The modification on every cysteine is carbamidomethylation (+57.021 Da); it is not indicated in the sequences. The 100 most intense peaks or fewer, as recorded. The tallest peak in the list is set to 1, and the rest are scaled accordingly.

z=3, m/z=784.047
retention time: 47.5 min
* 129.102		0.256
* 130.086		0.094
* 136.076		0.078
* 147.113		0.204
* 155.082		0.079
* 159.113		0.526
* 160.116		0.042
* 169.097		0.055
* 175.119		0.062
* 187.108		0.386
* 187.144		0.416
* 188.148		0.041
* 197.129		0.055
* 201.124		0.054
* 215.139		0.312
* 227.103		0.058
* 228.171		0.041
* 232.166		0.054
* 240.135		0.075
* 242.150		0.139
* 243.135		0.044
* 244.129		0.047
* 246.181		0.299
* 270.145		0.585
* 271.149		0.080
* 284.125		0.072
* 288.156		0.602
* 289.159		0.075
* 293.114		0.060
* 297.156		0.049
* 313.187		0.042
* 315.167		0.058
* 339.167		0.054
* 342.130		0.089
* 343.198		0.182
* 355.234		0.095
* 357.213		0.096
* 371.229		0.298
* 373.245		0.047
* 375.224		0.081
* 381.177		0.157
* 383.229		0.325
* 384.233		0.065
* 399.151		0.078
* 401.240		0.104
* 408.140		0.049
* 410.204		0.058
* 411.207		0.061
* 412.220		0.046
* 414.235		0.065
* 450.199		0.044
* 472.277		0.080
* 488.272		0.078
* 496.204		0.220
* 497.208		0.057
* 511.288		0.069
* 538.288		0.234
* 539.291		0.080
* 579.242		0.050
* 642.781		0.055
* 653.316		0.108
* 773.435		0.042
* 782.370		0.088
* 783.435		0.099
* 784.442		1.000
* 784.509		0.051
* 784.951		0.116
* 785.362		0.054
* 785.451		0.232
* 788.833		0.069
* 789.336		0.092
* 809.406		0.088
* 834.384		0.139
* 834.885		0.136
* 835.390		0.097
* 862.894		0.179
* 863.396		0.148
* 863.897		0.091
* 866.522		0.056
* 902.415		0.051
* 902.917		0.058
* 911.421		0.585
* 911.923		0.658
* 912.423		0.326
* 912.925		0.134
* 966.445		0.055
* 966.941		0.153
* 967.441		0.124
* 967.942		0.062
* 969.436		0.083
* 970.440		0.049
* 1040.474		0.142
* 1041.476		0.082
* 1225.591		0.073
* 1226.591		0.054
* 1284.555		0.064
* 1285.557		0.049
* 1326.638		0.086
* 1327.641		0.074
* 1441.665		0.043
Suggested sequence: SVTLQPGPEDTGKACGVDYEVK, 0.99
Molecular formula: C100H160N26O37S; Source protein: Beta-arrestin-1 (ARRB1, P49407); Location: 126-147; Organism: Homo sapiens
Annotated peaks:
ion	m/z
y1	147.113
y2	246.181
y3	375.224
y4	538.288
y5	653.316
y7	809.406
y8	969.436
y9	1040.474
y11	1225.591
y12	1326.638
y13	1441.665
y15(2+)	834.384
y16(2+)	862.894
y17(2+)	911.421
b2	187.108
b3	288.156
b4	401.240
y1-18	129.102
y1-17	130.086
y2-18	228.171
y3-18	357.213
y17-18(2+)	902.415
y18-18(2+)	966.445
y18-17(2+)	966.941
b2-18	169.097
b3-18	270.145
b4-18	383.229
b5-18	511.288
a2	159.113
a4	373.245
int(PG)	155.082
int(TL-28)	187.144
int(TL-18)	197.129
int(VT)	201.124
int(TL)	215.139
int(PE)	227.103
int(LQ)	242.150
int(GPE)	284.125
int(YE)	293.114
int(PED)	342.130
int(TLQ)	343.198
int(PGPE)	381.177
int(GPED)	399.151
int(DYE)	408.140
int(PGPED)	496.204
Imm-Y	136.076
a2 13C	160.116
int(TL-28) 13C	188.148
b3-18 13C	271.149
b3 13C	289.159
b4-18 13C	384.233
int(PGPED) 13C	497.208
y4 13C	539.291
y15(2+) 13C	834.885
y15(2+) 13C2	835.390
y16(2+) 13C	863.396
y16(2+) 13C2	863.897
y17-18(2+) 13C	902.917
y17(2+) 13C	911.923
y17(2+) 13C2	912.423
y17(2+) 13C3	912.925
y18-17(2+) 13C	967.441
y18-17(2+) 13C2	967.942
y8 13C	970.440
y9 13C	1041.476
y11 13C	1226.591
y12 13C	1327.641

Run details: The material is from Homo sapiens. Recorded for this sample: clinical group: histologically normal; time: fetal; material: liver; extract: basic reversed-phase peptide fractionation; method: basic reversed-phase fractionation, LTQ Orbitrap Elite; fraction: 34. The technique used to fragment the peptides was HCD.